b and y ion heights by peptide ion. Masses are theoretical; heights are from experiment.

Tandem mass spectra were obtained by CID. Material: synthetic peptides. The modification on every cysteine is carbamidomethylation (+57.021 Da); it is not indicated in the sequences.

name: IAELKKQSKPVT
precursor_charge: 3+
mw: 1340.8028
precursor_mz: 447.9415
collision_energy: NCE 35
mz: [185.128, 314.171, 316.187, 330.190, 342.226, 394.237, 406.255, 427.255, 458.285, 513.819, 514.827, 531.314, 555.350, 562.345, 579.348, 611.880, 614.867, 659.372, 683.445, 787.467]
height: [15, 3, 4, 2, 1, 3, 2, 9, 5, 3, 21, 3, 15, 3, 100, 24, 91, 2, 2, 2]
ion: ["b2", "b3", "y3", "y6(2+)", "b6(2+)", "y7(2+)", "b7(2+)", "b4", "y8(2+)", "b9(2+)", "y9(2+)", "y5", "b5", "b10(2+)", "y10(2+)", "b11(2+)", "y11(2+)", "y6", "b6", "y7"]

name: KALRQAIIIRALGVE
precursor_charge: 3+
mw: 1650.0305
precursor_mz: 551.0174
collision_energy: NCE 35
mz: [247.129, 304.150, 334.714, 391.256, 435.774, 447.798, 469.325, 504.340, 582.390, 617.909, 644.373, 668.420, 669.914, 674.451, 702.962, 726.456, 752.496, 757.457, 761.975, 781.504, 870.541, 894.588, 983.625]
height: [3, 3, 3, 21, 3, 13, 12, 6, 12, 6, 10, 3, 3, 32, 35, 10, 100, 22, 84, 6, 24, 1, 1]
ion: ["y2", "y3", "b6(2+)", "b7(2+)", "y8(2+)", "b8(2+)", "b4", "b9(2+)", "b10(2+)", "b11(2+)", "y6", "b6", "y12(2+)", "b12(2+)", "b13(2+)", "y13(2+)", "b14(2+)", "y7", "y14(2+)", "b7", "y8", "b8", "y9"]

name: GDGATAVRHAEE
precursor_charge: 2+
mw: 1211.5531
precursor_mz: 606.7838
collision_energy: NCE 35
mz: [230.077, 277.103, 301.114, 348.140, 402.162, 433.217, 456.730, 468.736, 473.199, 485.199, 492.249, 520.760, 533.257, 572.267, 578.273, 641.300, 728.369, 740.369, 811.406, 865.427, 912.453, 936.465, 1040.512, 1065.507]
height: [3, 2, 3, 3, 2, 6, 18, 37, 3, 10, 8, 98, 100, 6, 5, 29, 13, 26, 29, 17, 23, 17, 1, 1]
ion: ["b3", "y2", "b4", "y3", "b5", "b9(2+)", "y8(2+)", "b10(2+)", "b6", "y4", "y9(2+)", "y10(2+)", "b11(2+)", "b7", "y11(2+)", "y5", "b8", "y6", "y7", "b9", "y8", "b10", "y10", "b11"]

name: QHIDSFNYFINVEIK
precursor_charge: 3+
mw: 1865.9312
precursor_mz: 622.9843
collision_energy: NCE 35
mz: [260.197, 358.221, 364.672, 379.209, 389.239, 421.693, 431.755, 488.308, 494.236, 503.225, 513.287, 570.308, 576.759, 581.268, 602.351, 633.301, 643.843, 687.359, 690.323, 715.435, 728.336, 739.857, 744.872, 804.378, 842.379, 860.920, 862.503, 869.944, 1005.442, 1025.567, 1139.609, 1152.511]
height: [9, 8, 1, 2, 10, 16, 27, 11, 43, 67, 26, 13, 74, 3, 65, 11, 1, 3, 11, 100, 12, 15, 2, 30, 23, 34, 88, 5, 28, 12, 1, 6]
ion: ["y2", "y6(2+)", "b6(2+)", "b3", "y3", "b7(2+)", "y7(2+)", "y4", "b4", "b8(2+)", "y8(2+)", "y9(2+)", "b9(2+)", "b5", "y5", "b10(2+)", "y10(2+)", "y11(2+)", "b11(2+)", "y6", "b6", "b12(2+)", "y12(2+)", "b13(2+)", "b7", "b14(2+)", "y7", "y14(2+)", "b8", "y8", "y9", "b9"]

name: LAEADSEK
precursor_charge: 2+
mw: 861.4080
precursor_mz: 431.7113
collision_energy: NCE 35
mz: [147.113, 185.128, 275.129, 276.155, 314.171, 339.651, 363.187, 375.169, 385.208, 478.214, 500.235, 549.251, 678.294, 716.310, 749.331]
height: [4, 29, 2, 1, 8, 4, 5, 5, 6, 8, 3, 23, 100, 3, 20]
ion: ["y1", "b2", "y5(2+)", "y2", "b3", "y6(2+)", "y3", "y7(2+)", "b4", "y4", "b5", "y5", "y6", "b7", "y7"]

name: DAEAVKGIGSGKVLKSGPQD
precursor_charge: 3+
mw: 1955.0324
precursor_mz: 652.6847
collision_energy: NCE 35
mz: [187.071, 316.114, 359.156, 372.698, 387.151, 416.178, 422.232, 486.219, 493.251, 503.210, 514.790, 557.299, 558.306, 586.817, 606.833, 614.314, 631.305, 643.359, 663.375, 671.870, 727.422, 735.917, 744.389, 770.938, 784.420, 785.452, 799.449, 820.970, 841.441, 843.457, 847.975, 885.491, 912.005, 928.473, 971.552, 985.495, 1028.573, 1113.590, 1115.605, 1172.627, 1325.742, 1342.733]
height: [4, 14, 8, 1, 31, 4, 2, 25, 3, 11, 6, 4, 9, 19, 22, 100, 36, 10, 10, 59, 44, 82, 67, 6, 14, 61, 15, 71, 8, 59, 8, 38, 4, 6, 3, 6, 2, 8, 3, 1, 1, 1]
ion: ["b2", "b3", "y3", "y7(2+)", "b4", "y4", "y8(2+)", "b5", "b11(2+)", "y5", "y10(2+)", "b12(2+)", "y11(2+)", "y12(2+)", "b13(2+)", "b6", "y6", "y13(2+)", "b14(2+)", "y14(2+)", "b15(2+)", "y15(2+)", "y7", "b16(2+)", "b8", "y16(2+)", "b17(2+)", "y17(2+)", "b9", "y8", "b18(2+)", "y18(2+)", "b19(2+)", "b10", "y9", "b11", "y10", "b12", "y11", "y12", "b14", "y14"]